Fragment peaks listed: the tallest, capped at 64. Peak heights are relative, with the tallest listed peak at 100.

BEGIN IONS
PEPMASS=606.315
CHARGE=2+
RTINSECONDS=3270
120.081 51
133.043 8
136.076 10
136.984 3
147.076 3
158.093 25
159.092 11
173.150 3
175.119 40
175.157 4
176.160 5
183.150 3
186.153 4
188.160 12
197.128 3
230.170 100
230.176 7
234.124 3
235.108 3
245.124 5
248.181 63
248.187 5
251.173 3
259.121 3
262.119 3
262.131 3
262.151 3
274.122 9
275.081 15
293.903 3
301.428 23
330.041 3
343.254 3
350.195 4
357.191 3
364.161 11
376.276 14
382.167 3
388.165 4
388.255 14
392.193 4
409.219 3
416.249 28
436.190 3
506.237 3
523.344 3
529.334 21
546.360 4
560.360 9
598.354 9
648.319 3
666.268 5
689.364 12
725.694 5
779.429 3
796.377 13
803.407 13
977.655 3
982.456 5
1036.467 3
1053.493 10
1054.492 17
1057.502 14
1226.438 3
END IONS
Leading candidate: (+229.16)-WLC(+57.02)NFSR
Estimated confidence: near certain, 99%
Modified residues: a TMT 6/10/11-plex tag on the N-terminus and carbamidomethylation on C3
Monoisotopic mass: 1210.6120 Da
Bond coverage: 6 of 6
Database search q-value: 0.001
Protein: Microtubule cross-linking factor 2 (Mtcl2, E1U8D0)
Protein positions: 1300-1306
Fragment matches:
* 120.081 = imm. F
* 133.043 = imm. C(cam)
* 158.093 = y1-NH3+
* 159.092 = imm. W
* 175.119 = y1+
* 230.170 = tag ion
* 245.124 = y2-NH3+
* 262.131 = y4++
* 262.151 = y2+
* 388.165 = int LC(+57.02)N
* 388.255 = a1+
* 392.193 = y3-NH3+
* 409.219 = y3+
* 416.249 = b1+
* 506.237 = y4-NH3+
* 529.334 = b2+
* 666.268 = y5-NH3+
* 689.364 = b3+
* 796.377 = y6+
* 803.407 = b4+

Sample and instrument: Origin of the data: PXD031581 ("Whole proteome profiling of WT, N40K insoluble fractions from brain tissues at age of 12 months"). Sample from Mus musculus. Sample conditions: run type: fraction series; material: hippocampus; time: 12 months of age; extract: RIPA-insoluble fraction (8 M urea, 2% SDS); tmt mix: wild type and N40K transgenic; fraction: 32. Cleavage enzyme: trypsin. The fragmentation method was HCD, and the measurements were made on Q Exactive HF.